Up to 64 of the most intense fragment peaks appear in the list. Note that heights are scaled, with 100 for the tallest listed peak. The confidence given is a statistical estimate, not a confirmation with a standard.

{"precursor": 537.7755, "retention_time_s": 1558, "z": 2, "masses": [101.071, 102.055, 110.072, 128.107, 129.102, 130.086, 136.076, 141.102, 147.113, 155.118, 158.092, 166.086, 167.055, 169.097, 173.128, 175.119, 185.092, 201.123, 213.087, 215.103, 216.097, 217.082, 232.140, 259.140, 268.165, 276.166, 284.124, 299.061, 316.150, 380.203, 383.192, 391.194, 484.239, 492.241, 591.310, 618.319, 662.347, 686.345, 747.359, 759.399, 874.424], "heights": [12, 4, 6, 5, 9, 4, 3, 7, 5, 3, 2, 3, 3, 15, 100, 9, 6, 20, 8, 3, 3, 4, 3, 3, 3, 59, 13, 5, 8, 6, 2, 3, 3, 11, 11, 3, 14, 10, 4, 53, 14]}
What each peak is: 175.119 is y1, 276.166 is y2, 391.194 is y3, 492.241 is y4, 591.310 is y5, 662.347 is y6, 759.399 is y7, 380.203 is y7 2+, 874.424 is y8, 201.123 is b2, 316.150 is b3, 484.239 is b5, 158.092 is y1-NH3, 259.140 is y2-NH3, 173.128 is a2, 141.102 is internal-PA-CO, 169.097 is internal-PA, 185.092 is internal-DP-CO, 213.087 is internal-DP, 215.103 is internal-VD, 217.082 is internal-TD, 268.165 is internal-PAV, 284.124 is internal-DPA, 383.192 is internal-VDPA
Interpretation: TVDPAVTDTR
Est. probability: 99%
Molecular formula: C44H75N13O18; Monoisotopic mass: 1073.5353 Da; Mass error: +1.1 ppm; Matched intensity: 82%; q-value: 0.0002; Residues the ladder does not order: T1-V2

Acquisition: The biological source of the sample is Synechococcus elongatus PCC 7942 = FACHB-805. Sample details: strain: PCC 7942; material: isolated thylakoid membranes; genotype: wild type; medium: BG11; treatment: growth light (40 µmol photons m-2 s-1); time: 14 days. Cleaved with trypsin. For these measurements the instrument was Q Exactive.